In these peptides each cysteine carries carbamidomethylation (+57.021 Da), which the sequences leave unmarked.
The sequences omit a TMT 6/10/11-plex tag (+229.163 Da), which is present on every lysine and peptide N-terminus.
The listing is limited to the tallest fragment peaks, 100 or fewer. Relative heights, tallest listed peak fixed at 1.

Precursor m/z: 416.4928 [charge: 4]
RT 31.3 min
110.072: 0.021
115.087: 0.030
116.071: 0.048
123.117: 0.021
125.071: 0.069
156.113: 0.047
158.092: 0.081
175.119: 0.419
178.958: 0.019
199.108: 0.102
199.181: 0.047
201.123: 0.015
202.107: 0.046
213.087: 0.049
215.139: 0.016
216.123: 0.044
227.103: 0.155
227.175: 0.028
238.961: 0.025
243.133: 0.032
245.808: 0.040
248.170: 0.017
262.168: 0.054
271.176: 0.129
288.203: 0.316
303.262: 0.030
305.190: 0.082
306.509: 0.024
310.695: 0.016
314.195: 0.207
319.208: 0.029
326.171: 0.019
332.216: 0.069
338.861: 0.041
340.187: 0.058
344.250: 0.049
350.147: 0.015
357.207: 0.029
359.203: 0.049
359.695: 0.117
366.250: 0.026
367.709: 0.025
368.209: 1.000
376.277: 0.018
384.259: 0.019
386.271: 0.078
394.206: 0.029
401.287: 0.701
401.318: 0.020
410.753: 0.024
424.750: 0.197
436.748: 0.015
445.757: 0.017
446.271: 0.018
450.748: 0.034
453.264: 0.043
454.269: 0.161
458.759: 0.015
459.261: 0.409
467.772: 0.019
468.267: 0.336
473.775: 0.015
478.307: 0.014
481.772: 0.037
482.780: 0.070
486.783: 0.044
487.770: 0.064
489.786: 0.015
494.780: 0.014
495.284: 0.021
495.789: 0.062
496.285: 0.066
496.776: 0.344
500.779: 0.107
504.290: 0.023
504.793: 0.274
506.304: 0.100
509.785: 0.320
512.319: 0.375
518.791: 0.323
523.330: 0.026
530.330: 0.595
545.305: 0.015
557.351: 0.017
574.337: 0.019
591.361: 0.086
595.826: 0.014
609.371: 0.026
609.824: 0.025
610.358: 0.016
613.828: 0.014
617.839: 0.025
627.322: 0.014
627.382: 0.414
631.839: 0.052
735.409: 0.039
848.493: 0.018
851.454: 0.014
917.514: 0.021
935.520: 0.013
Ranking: {"RHPDLSTPELLR": "secure"}
Modifications: only the fixed ones
Formula: C70[13C]4H124N21[15N]O21
Theoretical neutral mass: 1661.9416 Da
Error: +0.3 ppm
Share of listed intensity explained: 70%
Cleavages seen: 11 of 11
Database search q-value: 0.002
Precursor neutral mass: 1661.942 Da
Order not fixed by the main ion series: none
Ions assigned: 368.209: b4++ | 401.287: y3 | 530.330: y4 | 175.119: y1 | 627.382: y5 | 512.319: y4-H2O | 468.267: b6++ | 518.791: b7++ | 509.785: b7-H2O++ | 288.203: y2 | 314.195: y5++ | 424.750: b5++ | 227.103: int PE | 271.176: y2-NH3 | 359.695: b4-NH3++ | 199.108: int TP | 506.304: b2-NH3 | 305.190: y5-H2O++ | 158.092: y1-NH3 | 386.271: b1 | 340.187: int PEL | 262.168: b2++ | 631.839: b9++ | 213.087: int PD | 359.203: b4-H2O++ | 199.181: int LL-CO | 245.808: b4+++ | 735.409: b4 | 243.133: int EL | 227.175: int LL | 523.330: b2 | 609.371: y5-H2O | 110.072: immonium H | 917.514: b6-H2O | 384.259: y3-NH3 | 326.171: int PDL | 848.493: b5 | 310.695: b3++ | 215.139: int EL-CO | 610.358: y5-NH3 | 350.147: int HPD | 201.123: int LS | 935.520: b6

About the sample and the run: The sample was prepared from Mus musculus. Plasma from pre-diabetic NOD mice (a type 1 diabetes model) was profiled as whole depleted plasma and as plasma-derived extracellular vesicle fractions. The aim was to test whether parallel analysis increases proteome depth and helps find tissue-enriched proteins. Plasma depleted of albumin, transferrin and IgG, TMT 10-plex labelled, peptides fractionated by HiRIEF (IPG 3-10), then LC-MS/MS on Q Exactive HF. Experimental condition: strain: NOD; fraction: HiRIEF fraction 02. Protein cleavage by trypsin. The fragmentation method was HCD, and the measurements were made on Q Exactive HF.